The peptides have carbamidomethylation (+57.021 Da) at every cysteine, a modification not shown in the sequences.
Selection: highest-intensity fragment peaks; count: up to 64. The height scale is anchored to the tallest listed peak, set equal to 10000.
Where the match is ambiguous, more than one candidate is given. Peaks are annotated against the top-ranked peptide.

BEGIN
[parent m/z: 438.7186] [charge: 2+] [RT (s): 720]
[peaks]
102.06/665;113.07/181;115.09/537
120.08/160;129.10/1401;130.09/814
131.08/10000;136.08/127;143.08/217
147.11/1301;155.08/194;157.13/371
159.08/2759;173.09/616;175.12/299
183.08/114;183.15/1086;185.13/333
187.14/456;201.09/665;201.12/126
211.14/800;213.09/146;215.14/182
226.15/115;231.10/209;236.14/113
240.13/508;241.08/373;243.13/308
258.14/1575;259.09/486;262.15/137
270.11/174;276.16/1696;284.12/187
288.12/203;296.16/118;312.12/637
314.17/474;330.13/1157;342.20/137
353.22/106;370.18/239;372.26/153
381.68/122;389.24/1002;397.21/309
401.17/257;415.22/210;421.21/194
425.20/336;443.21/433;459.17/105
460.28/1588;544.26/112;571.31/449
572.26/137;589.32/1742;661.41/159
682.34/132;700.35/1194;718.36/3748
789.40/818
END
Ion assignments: y1+ at 147.11, y2+ at 276.16, y3+ at 389.24, y4+ at 460.28, y5+ at 589.32, y6+ at 718.36, y7+ at 789.40, b2+ at 159.08, b3+ at 288.12, y1-H2O+ at 129.10, y1-NH3+ at 130.09, y2-H2O+ at 258.14, y5-H2O+ at 571.31, y6-H2O+ at 700.35, b3-H2O+ at 270.11, a2+ at 131.08, internal AL-CO at 157.13, internal AE-CO at 173.09, internal AE-H2O at 183.08, internal AL at 185.13, internal AE at 201.09, internal LE-CO at 215.14, internal EE-CO at 231.10, internal EE-H2O at 241.08, internal LE at 243.13, internal EE at 259.09, internal EAL-H2O at 296.16, internal AEE-H2O at 312.12, internal EAL at 314.17, internal AEE at 330.13, internal AEEA at 401.17, internal EEAL at 443.21, immonium E at 102.06
Best hit: SAEEALEK
Confidence: 0.99
Modifications: none | Molecular formula: C36H61N9O16 | Precursor mass error: -1.1 ppm | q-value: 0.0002 | Measured neutral mass: 875.423 Da | Residues the ladder does not order: none

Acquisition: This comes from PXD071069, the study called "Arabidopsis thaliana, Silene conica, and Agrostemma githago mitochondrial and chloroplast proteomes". The proteins underwent trypsin digestion. The peptide ions were fragmented by HCD; the mass spectrometer was Q Exactive HF.